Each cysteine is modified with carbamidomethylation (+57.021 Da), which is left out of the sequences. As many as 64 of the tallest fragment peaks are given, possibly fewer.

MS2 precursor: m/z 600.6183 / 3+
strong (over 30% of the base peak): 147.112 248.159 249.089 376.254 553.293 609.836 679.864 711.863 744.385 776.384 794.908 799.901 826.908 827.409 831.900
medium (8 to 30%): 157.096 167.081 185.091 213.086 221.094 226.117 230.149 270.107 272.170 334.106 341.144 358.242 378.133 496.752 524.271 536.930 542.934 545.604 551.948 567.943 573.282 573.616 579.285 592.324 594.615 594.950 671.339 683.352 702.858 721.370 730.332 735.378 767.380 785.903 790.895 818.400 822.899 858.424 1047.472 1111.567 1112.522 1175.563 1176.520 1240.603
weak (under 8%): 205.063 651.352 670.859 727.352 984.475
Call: M[+15.9949]TEGM[+15.9949]IIRDETDKTK (99%)
Mods: oxidation on M1 and oxidation on M5 | Precursor error: -6.1 ppm | Share of listed intensity explained: 65% | Backbone bonds with an ion: 12 of 14 | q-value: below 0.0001
Peak identities:
147.112 → y1
185.091 → b2-CH4SO
205.063 → int GM[+15.9949]
221.094 → a2
230.149 → y2-H2O
248.159 → y2
249.089 → b2
334.106 → int EGM[+15.9949]
358.242 → y3-H2O
376.254 → y3
378.133 → b3
496.752 → y8²⁺
553.293 → y9²⁺
579.285 → precursor-CH4SO³⁺
592.324 → y5
594.615 → precursor-H2O³⁺
594.950 → precursor-NH3³⁺
609.836 → y10²⁺
651.352 → y11-CH4SO²⁺
679.864 → y12-CH4SO²⁺
683.352 → y11²⁺
702.858 → y12-H2O²⁺
711.863 → y12²⁺
721.370 → y6
744.385 → y13-CH4SO²⁺
767.380 → y13-H2O²⁺
776.384 → y13²⁺
794.908 → y14-CH4SO²⁺
826.908 → y14²⁺
827.409 → y14²⁺+i

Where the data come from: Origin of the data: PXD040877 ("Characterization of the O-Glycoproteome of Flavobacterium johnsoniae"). Origin (species): Flavobacterium johnsoniae UW101. Recorded for this sample: strain: UW101; material: soluble fraction; extract: SDS-PAGE gel bands, trypsin digest. The protein sample was treated with trypsin for digestion. Run on Orbitrap Fusion Lumos.